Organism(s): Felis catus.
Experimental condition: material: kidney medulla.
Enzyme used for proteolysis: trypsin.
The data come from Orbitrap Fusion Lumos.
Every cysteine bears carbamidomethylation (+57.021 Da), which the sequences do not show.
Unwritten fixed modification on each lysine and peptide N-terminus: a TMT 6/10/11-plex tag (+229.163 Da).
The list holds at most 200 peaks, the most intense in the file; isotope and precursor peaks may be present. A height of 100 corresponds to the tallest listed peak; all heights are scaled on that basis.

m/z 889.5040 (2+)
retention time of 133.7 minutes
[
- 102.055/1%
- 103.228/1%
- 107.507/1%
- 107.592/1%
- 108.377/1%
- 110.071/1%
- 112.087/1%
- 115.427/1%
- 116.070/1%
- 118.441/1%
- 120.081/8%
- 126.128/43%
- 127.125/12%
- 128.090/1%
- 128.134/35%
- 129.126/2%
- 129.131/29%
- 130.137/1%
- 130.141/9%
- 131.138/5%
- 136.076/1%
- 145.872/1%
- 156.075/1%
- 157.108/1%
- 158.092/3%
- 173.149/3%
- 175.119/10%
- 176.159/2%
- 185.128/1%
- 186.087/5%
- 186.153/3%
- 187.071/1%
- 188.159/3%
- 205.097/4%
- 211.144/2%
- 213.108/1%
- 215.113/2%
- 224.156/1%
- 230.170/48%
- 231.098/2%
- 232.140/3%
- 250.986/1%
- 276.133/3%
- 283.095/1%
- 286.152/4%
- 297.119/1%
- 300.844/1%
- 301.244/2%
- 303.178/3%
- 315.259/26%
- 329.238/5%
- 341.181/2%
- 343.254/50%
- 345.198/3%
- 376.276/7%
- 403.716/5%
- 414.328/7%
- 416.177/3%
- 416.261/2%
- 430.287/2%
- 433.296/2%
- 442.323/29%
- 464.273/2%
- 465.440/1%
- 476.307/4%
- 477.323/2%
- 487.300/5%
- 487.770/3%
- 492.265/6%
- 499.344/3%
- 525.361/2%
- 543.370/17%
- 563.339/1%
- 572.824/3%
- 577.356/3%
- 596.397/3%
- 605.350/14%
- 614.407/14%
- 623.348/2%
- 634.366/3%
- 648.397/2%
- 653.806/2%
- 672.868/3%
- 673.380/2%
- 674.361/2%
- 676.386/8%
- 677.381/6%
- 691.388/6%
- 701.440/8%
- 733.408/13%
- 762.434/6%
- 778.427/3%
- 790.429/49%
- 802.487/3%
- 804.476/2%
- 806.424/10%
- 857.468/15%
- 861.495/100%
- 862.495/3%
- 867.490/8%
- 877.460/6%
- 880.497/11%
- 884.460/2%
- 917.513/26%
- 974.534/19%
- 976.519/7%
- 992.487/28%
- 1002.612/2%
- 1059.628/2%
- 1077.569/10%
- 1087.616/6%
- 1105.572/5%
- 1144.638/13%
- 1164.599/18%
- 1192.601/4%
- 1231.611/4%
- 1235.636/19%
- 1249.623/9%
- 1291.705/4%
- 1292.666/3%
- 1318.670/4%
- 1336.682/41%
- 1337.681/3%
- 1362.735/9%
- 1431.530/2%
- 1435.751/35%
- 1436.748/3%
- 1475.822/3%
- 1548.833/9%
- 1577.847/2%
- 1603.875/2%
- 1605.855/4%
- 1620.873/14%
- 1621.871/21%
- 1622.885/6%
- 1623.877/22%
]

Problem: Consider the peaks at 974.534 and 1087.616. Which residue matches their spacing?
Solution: They sit 113.082 apart, and that matches leucine or isoleucine (L/I) (residue mass 113.084).

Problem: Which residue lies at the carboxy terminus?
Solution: Residue: arginine (R).

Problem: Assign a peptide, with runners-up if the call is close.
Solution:
1. LVTASTDGIGFAIAGR, 99%

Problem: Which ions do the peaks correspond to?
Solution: 112.087 is imm(R-NH3); 120.081 is imm(F); 126.128 is tag reporter; 127.125 is tag reporter; 128.134 is tag reporter; 129.126 is tag reporter; 129.131 is tag reporter; 130.137 is tag reporter; 130.141 is tag reporter; 131.138 is tag reporter; 157.108 is y1-H2O; 158.092 is y1-NH3; 175.119 is y1; 185.128 is internal AI; 205.097 is internal GF; 215.113 is y2-NH3; 230.170 is tag ion; 232.140 is y2; 276.133 is internal GFA; 286.152 is y3-NH3; 303.178 is y3; 315.259 is a1; 343.254 is b1; 414.328 is a2; 416.261 is y4; 442.323 is b2; 487.300 is y5; 525.361 is b3-H2O; 543.370 is b3; 596.397 is b4-H2O; 614.407 is b4; 634.366 is y6; 674.361 is y7-NH3; 691.388 is y7; 701.440 is b5; 802.487 is b6; 804.476 is y8; 861.495 is y9; 862.495 is y9 isotope; 880.497 is p-H2O 2+; 917.513 is b7; 974.534 is b8; 976.519 is y10; 1059.628 is a9; 1077.569 is y11; 1087.616 is b9; 1144.638 is b10; 1164.599 is y12; 1235.636 is y13; 1291.705 is b11; 1318.670 is y14-H2O; 1336.682 is y14; 1337.681 is y14 isotope; 1362.735 is b12; 1435.751 is y15; 1436.748 is y15 isotope; 1475.822 is b13; 1603.875 is b15

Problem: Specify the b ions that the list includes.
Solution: b1, b2, b3, b4, b5, b6, b7, b8, b9, b10, b11, b12, b13 and b15.

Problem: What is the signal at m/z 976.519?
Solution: Ion y10 is the peak at m/z 976.519: the last 10 residues (DGIGFAIAGR), charge 1+.

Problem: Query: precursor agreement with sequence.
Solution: The calculated value is m/z 889.5041, and the resulting error is -0.1 ppm.